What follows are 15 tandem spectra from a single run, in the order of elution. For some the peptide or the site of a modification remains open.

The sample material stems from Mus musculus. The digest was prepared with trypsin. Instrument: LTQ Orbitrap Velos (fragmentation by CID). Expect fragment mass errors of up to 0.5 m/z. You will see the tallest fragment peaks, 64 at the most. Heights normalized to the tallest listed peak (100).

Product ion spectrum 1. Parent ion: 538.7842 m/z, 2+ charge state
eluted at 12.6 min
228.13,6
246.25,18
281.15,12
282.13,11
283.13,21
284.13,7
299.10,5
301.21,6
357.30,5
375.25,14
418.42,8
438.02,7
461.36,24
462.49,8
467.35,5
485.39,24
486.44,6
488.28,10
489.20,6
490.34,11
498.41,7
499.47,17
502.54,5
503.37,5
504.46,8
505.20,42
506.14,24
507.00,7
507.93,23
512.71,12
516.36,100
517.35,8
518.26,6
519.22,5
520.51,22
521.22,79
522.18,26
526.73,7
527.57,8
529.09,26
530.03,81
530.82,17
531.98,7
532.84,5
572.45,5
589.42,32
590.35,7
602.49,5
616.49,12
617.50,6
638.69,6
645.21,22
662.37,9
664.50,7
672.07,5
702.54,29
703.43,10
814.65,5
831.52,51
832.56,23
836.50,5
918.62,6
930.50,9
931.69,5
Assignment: [+57.0215]-TSEIQSQVK (probable)
Fragment ions:
246.25: b2 or y2
375.25: b3
461.36: y4
462.49: y4 M+1
488.28: b4
530.03: p-H2O++
572.45: y5-NH3
589.42: y5
590.35: y5 M+1
616.49: b5
617.50: b5 M+1
702.54: y6
703.43: b6
831.52: y7
832.56: y7 M+1
918.62: y8
930.50: b8
931.69: b8 M+1

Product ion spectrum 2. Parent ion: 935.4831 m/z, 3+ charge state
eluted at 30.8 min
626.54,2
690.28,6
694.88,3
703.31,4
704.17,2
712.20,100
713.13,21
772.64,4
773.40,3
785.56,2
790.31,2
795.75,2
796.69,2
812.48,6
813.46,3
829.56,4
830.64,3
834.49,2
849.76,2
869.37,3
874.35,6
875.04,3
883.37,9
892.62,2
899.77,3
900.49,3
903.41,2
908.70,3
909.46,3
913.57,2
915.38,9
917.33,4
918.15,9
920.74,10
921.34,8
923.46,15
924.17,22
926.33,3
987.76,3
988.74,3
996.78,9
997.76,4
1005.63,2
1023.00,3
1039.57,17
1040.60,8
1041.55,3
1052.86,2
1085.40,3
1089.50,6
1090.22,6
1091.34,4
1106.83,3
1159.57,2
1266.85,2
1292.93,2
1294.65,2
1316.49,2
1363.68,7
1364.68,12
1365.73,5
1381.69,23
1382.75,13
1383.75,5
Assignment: QAGGGVRGEGTPAAGDGLGRPLGPTPSQSR selected as M+1 (probable)
Fragment ions:
712.20: y14++
829.56: y8
883.37: b20++
996.78: y21++
1039.57: y10
1040.60: y10 M+1
1364.68: b16-NH3
1381.69: b16
1382.75: b16 M+1

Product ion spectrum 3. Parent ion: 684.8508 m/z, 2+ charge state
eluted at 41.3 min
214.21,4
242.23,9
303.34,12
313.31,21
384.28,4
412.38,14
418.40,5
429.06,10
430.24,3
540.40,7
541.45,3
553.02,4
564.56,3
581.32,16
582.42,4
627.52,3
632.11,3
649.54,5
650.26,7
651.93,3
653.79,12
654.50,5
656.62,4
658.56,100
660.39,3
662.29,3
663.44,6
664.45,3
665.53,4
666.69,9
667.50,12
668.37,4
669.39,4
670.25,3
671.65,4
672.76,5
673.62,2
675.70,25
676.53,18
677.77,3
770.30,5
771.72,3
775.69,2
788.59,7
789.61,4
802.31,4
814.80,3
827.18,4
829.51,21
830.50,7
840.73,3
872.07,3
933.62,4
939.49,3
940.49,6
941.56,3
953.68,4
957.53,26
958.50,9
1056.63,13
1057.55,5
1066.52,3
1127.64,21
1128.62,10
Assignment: [+57.0215]-IAAVQFTYDQR (favoured)
Fragment ions:
214.21: a2
242.23: b2
303.34: y2
313.31: b3
384.28: a4
412.38: b4
418.40: y3
540.40: b5
541.45: b5 M+1
581.32: y4
582.42: y4 M+1
675.70: p-H2O++
788.59: b7
789.61: b7 M+1
829.51: y6
830.50: y6 M+1
933.62: b8-H2O
939.49: y7-H2O
940.49: y7-NH3
941.56: y7-NH3 M+1
957.53: y7
958.50: y7 M+1
1056.63: y8
1057.55: y8 M+1
1127.64: y9
1128.62: y9 M+1

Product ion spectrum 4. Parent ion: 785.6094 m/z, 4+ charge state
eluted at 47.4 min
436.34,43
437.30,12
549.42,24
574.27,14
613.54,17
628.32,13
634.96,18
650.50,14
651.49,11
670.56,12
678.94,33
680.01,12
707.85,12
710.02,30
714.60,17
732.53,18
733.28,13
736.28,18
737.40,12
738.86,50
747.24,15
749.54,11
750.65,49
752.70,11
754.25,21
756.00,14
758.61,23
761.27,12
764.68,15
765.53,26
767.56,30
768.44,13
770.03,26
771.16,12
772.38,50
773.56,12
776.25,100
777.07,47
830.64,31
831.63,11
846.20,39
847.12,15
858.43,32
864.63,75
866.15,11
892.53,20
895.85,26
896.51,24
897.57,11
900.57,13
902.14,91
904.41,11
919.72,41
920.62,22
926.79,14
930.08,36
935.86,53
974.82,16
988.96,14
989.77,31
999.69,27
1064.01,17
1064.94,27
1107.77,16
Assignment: TVYC[+57.0215]NVHKHEPLVLFC[+57.0215]ESC[+57.0215]DTLTC[+57.0215]R selected as M+1 (favoured); else TVYC[+57.0215]N[+0.9840]VHKHEPLVLFC[+57.0215]ESC[+57.0215]DTLTC[+57.0215]R (outside chance)
Fragment ions (best match):
436.34: y3
437.30: y3 M+1
549.42: y4
634.96: b10++
650.50: y5
738.86: b18+++
765.53: y6
830.64: b20+++ or y13++
846.20: b14++
902.14: b22+++
919.72: b15++
935.86: y15++ or b23+++
999.69: b16++
1107.77: b18++

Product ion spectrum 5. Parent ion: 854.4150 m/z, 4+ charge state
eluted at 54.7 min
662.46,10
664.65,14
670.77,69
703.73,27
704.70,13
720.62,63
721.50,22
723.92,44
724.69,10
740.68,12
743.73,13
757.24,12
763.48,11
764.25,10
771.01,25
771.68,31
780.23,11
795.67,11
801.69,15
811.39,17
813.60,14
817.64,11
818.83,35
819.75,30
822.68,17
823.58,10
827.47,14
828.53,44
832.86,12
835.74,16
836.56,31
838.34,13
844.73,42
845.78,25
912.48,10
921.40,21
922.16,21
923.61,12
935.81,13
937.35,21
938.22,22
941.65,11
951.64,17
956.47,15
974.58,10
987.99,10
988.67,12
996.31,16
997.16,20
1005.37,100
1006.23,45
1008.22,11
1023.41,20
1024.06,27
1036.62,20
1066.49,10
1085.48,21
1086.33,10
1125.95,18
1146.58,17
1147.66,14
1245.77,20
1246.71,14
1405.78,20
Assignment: AFQFVETHGEVC[+57.0215]PANWTPESPTIKPSPTASK selected as M+1 (uncertain); else AFQFVETHGEVC[+57.0215]PAN[+0.9840]WTPESPTIKPSPTASK (outside chance)
Fragment ions (best match):
670.77: y19+++
720.62: y14++
723.92: y20+++
771.01: y15++
818.83: y23+++
844.73: b15++
937.35: b16++
956.47: y18++
987.99: b17++
1005.37: y19++
1036.62: b18++
1146.58: b10
1147.66: b10 M+1
1245.77: b11
1246.71: b11 M+1
1405.78: b12

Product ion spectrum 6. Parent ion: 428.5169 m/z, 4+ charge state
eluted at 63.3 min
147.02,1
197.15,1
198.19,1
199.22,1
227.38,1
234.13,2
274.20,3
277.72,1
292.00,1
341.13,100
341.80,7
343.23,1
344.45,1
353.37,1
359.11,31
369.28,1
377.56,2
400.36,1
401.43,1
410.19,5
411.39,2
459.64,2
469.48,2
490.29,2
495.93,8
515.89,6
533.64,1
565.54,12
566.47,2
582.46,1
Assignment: LLGNAIVIVLGH[+57.0215]HLGK (outside chance); else LLGNAIVIVLGHH[+57.0215]LGK (outside chance)
Fragment ions (best match):
341.13: b7++
469.48: b5
495.93: y14+++
515.89: y9++
565.54: y10++

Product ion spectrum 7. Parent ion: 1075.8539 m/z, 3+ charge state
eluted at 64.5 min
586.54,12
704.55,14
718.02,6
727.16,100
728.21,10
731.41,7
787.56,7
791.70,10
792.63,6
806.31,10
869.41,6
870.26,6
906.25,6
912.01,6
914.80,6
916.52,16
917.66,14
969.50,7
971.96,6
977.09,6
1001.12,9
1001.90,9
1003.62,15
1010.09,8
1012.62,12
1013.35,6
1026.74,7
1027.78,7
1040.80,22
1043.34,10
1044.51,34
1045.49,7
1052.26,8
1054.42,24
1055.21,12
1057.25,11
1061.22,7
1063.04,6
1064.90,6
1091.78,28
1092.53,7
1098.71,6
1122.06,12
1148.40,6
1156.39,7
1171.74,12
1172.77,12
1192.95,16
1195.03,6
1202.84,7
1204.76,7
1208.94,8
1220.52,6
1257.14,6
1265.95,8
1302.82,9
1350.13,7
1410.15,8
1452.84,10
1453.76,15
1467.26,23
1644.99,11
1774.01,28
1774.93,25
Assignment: SVVQDEESGLPFEAGVEPPSPASPDSVTELR (probable)
Fragment ions:
586.54: y11++
704.55: y6
727.16: y14++
787.56: b7
791.70: y15++
869.41: y17++
916.52: y8
969.50: y19++
1003.62: y9
1043.34: y20++
1044.51: b10
1045.49: b10 M+1
1091.78: y21++
1148.40: y22++
1171.74: y11
1220.52: y24++
1452.84: y14
1644.99: b16
1774.01: b17
1774.93: b17 M+1

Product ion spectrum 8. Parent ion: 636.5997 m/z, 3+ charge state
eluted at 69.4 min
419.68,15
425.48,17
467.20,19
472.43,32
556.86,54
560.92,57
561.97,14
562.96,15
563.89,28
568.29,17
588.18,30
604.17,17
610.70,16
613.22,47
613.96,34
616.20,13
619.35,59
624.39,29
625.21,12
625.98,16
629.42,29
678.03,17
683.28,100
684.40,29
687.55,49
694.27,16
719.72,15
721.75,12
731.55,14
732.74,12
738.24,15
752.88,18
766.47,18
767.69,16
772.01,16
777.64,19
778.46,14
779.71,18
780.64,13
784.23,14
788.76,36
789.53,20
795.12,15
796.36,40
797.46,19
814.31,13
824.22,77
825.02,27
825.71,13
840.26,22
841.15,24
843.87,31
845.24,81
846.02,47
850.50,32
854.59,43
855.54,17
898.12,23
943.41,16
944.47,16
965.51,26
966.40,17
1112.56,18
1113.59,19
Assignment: TVMDD[+57.0215]FAQFLDTC[+57.0215]C[+57.0215]K (outside chance); else TVMD[+57.0215]DFAQFLDTC[+57.0215]C[+57.0215]K (outside chance); else [+57.0215]-TVMDDFAQFLDTC[+57.0215]C[+57.0215]K (outside chance)
Fragment ions (best match):
467.20: y3
472.43: y7++
556.86: b9++
568.29: y4
613.22: b10++
619.35: b5
683.28: y5
684.40: y5 M+1
731.55: y11++
766.47: b6
788.76: y12++
796.36: y6
797.46: y6 M+1
854.59: y13++
943.41: y7
965.51: b8
966.40: b8 M+1
1112.56: b9

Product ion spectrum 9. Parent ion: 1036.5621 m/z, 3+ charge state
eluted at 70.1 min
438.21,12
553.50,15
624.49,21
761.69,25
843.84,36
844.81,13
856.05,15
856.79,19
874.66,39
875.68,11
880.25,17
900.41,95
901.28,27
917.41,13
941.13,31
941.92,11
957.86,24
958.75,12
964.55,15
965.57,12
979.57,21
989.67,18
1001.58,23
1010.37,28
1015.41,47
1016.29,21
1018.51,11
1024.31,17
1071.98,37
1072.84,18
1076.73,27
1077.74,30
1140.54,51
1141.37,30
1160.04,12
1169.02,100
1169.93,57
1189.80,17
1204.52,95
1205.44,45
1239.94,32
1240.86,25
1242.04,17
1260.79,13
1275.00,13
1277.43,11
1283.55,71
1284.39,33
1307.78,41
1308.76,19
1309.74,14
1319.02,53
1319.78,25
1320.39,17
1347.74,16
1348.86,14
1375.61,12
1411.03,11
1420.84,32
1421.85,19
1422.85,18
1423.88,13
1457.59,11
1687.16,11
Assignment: VADALASAAGHLDDLPGALSALSDLHAHKLR selected as M+2 (secure)
Fragment ions:
553.50: y4
624.49: y5
761.69: y6
843.84: y16++
856.05: y25+++
874.66: y7
875.68: y7 M+1
880.25: b19++
900.41: y17++
917.41: y27+++
941.13: y28+++
957.86: y18++
964.55: b11
965.57: b11 M+1
979.57: y29+++
989.67: y8
1015.41: y19++
1071.98: y20++
1076.73: y9
1077.74: b12
1140.54: y21++
1169.02: y22++
1189.80: y10
1204.52: y23++
1239.94: y24++
1260.79: y11
1277.43: b27++
1283.55: y25++
1307.78: b14
1308.76: b14 M+1
1319.02: y26++
1347.74: y12
1348.86: y12 M+1
1375.61: y27++
1411.03: y28++
1420.84: b15
1421.85: b15 M+1
1457.59: b30-H2O++

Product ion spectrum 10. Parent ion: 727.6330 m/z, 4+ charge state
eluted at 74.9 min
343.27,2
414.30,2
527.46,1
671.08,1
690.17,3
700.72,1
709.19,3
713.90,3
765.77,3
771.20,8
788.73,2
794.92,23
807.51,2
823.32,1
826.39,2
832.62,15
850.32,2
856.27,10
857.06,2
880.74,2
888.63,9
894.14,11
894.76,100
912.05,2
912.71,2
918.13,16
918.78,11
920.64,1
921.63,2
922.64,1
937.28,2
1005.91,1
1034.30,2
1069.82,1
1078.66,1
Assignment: [+57.0215]-IADALASAAGHLDDLPGALSALSDLHAHK (outside chance); else IADALASAAGH[+57.0215]LDDLPGALSALSDLHAHK (outside chance); else IAD[+57.0215]ALASAAGHLDDLPGALSALSDLHAHK (outside chance)
Fragment ions (best match):
709.19: y14++
765.77: y15++
794.92: b16++

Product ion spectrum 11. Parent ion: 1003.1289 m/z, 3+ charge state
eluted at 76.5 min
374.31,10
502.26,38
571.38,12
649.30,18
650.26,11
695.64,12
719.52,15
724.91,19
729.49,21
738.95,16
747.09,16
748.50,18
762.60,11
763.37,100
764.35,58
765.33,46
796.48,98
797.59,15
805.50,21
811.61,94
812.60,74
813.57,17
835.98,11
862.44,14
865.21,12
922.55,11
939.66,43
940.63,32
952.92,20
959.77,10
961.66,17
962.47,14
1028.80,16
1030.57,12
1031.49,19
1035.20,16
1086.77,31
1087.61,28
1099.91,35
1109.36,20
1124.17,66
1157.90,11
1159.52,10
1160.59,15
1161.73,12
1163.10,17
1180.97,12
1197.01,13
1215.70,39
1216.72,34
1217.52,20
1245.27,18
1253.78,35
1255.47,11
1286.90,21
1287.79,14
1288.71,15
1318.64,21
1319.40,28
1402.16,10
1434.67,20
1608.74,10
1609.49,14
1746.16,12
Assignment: [+57.0215]-C[+57.0215]C[+57.0215]AEANPPAC[+57.0215]YGTVLAEFQPLVEEPK (outside chance); else C[+57.0215]C[+57.0215]AE[+57.0215]ANPPAC[+57.0215]YGTVLAEFQPLVEEPK (outside chance)
Fragment ions (best match):
502.26: y4
649.30: b5
763.37: b6
764.35: b6 M+1
811.61: y7
939.66: y8
940.63: y8 M+1
961.66: b17++
1035.20: b18++
1086.77: y9
1160.59: a10
1215.70: y10
1216.72: y10 M+1
1253.78: b22++
1286.90: y11
1287.79: y11 M+1
1608.74: b14

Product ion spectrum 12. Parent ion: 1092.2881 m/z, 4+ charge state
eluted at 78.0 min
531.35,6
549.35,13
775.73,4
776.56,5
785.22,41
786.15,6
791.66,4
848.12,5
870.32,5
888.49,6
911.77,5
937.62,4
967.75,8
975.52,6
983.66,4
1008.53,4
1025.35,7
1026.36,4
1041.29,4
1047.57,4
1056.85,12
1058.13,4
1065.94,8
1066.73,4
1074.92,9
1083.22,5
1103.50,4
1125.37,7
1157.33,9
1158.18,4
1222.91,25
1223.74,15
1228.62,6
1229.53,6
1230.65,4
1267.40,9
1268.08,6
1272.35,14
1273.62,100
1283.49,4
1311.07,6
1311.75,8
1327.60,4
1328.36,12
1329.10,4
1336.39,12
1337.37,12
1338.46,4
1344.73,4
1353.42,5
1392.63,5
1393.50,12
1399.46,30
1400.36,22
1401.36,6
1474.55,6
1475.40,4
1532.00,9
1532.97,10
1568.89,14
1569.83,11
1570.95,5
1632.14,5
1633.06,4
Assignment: SGYKIPELSQSLDYIQVMTYDLHDPKDGYTGENSPLYK selected as M+1 (uncertain); else SGYKIPELSQSLDYIQVMTYDLHDPKDGYTGEN[+0.9840]SPLYK (uncertain)
Fragment ions (best match):
531.35: b5-H2O
549.35: b5
785.22: y14++
848.12: b15++
888.49: b8
967.75: y17++
975.52: b9
1008.53: y9
1065.94: b28+++
1103.50: b10
1157.33: y20++
1222.91: y21++
1228.62: y11
1229.53: y11 M+1
1272.35: y22++
1273.62: b22++
1336.39: y23++
1392.63: y24++
1399.46: b24++
1532.00: y26++
1568.89: y14
1569.83: y14 M+1

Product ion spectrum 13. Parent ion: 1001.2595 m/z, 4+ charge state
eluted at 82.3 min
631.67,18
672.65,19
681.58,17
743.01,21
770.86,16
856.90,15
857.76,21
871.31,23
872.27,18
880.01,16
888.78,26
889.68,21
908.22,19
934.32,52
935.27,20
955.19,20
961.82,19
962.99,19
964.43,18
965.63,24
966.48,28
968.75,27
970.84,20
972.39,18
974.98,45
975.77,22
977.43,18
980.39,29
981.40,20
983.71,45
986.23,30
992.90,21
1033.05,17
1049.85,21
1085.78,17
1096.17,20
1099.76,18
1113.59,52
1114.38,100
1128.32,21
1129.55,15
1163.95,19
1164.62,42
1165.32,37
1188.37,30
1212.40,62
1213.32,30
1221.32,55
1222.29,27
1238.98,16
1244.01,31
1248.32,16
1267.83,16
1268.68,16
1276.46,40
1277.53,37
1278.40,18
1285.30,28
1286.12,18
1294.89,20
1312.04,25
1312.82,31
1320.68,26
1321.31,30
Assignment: AREALDNTVEYVAQNTPAMWLVGPFAPGITEKTPEGK selected as M+1 (favoured)
Fragment ions:
681.58: b12++
972.39: b18++
1113.59: y21++
1221.32: y23++
1285.30: y24++
1320.68: y25++

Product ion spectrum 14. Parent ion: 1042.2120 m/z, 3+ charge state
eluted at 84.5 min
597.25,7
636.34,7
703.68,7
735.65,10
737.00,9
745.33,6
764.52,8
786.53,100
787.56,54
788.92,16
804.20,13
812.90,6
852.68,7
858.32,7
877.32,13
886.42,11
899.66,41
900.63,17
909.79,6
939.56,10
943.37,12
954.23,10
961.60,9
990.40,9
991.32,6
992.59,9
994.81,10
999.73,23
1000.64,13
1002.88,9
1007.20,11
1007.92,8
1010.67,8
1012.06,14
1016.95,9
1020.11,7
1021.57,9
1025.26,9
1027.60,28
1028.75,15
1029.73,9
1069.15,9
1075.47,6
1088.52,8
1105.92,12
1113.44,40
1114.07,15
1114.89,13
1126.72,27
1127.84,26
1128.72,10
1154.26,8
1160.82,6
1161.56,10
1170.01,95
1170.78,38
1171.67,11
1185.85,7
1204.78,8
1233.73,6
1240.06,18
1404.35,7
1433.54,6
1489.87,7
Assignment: AFSDPFVEAEKSN[+0.9840]LAYDIVQLPTGLTGIK (favoured); else AFSDPFVEAEKSNLAYDIVQLPTGLTGIK selected as M+1 (outside chance)
Fragment ions (best match):
764.52: b7
786.53: y8
787.56: y8 M+1
899.66: y9
900.63: y9 M+1
1010.67: y10-NH3
1016.95: y19++
1027.60: y10
1028.75: y10 M+1
1075.47: b10-H2O
1113.44: b20++
1126.72: y11
1170.01: b21++
1240.06: y12
1433.54: b27++
1489.87: b28++

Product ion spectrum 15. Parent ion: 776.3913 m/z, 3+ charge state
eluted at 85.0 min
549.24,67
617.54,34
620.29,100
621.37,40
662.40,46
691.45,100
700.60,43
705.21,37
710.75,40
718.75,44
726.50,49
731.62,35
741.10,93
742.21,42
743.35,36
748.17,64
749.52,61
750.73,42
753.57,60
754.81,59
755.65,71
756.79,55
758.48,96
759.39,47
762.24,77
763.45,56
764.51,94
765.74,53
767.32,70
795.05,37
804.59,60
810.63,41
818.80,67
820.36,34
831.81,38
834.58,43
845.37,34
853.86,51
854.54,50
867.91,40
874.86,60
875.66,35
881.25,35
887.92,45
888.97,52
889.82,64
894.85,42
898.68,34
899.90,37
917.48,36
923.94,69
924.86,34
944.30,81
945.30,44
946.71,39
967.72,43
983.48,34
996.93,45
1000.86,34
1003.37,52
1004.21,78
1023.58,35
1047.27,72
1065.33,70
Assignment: VFQDKDAMLN[+0.9840]AAFALAADISSK (uncertain); else VFQDKDAMLNAAFALAADISSK selected as M+1 (outside chance); else VFQ[+0.9840]DKDAMLNAAFALAADISSK (outside chance)
Fragment ions (best match):
549.24: y5
620.29: y6
621.37: y6 M+1
691.45: y7
804.59: y8
854.54: b16++
1004.21: b19++